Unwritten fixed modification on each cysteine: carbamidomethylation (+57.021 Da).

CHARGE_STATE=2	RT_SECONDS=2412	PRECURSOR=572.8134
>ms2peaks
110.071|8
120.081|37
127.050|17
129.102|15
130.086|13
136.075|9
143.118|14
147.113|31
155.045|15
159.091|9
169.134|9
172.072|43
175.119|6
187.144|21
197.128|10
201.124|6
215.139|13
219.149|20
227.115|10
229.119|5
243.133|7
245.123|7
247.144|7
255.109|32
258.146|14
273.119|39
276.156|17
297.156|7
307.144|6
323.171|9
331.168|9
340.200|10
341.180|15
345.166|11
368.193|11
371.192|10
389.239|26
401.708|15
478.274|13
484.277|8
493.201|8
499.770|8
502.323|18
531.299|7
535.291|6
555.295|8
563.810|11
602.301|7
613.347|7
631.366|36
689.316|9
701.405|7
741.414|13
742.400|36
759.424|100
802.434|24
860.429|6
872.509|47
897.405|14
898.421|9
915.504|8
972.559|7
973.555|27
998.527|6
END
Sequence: GNTLQEILEK, very high
Matched intensity: 62%
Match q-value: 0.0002
Residues whose order the peaks leave open: G1-N2
Ion assignments:
129.10: y(1)-H2O+
130.09: y(1)-NH3+
147.11: y(1)+
155.05: b(2)-NH3+
172.07: b(2)+
187.14: internal TL-CO
197.13: internal TL-H2O
215.14: internal TL
243.13: internal EI
245.12: a(3)+
255.11: b(3)-H2O+
258.15: y(2)-H2O+
273.12: b(3)+
276.16: y(2)+
368.19: b(4)-H2O+
371.19: internal LQE
389.24: y(3)+
478.27: y(8)-H2O++
484.28: internal LQEI
502.32: y(4)+
563.81: precursor-H2O++
631.37: y(5)+
741.41: y(6)-H2O+
742.40: y(6)-NH3+
759.42: y(6)+
872.51: y(7)+
973.56: y(8)+

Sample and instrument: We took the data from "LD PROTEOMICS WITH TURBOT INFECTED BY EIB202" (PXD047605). Organism(s): Scophthalmus maximus. Recorded for this sample: material: liver lipid droplets; time: 48 hours post-injection; treatment: PBS injection (control). Proteins were proteolysed with trypsin. The instrument in this experiment was Q Exactive HF; ions were fragmented by HCD.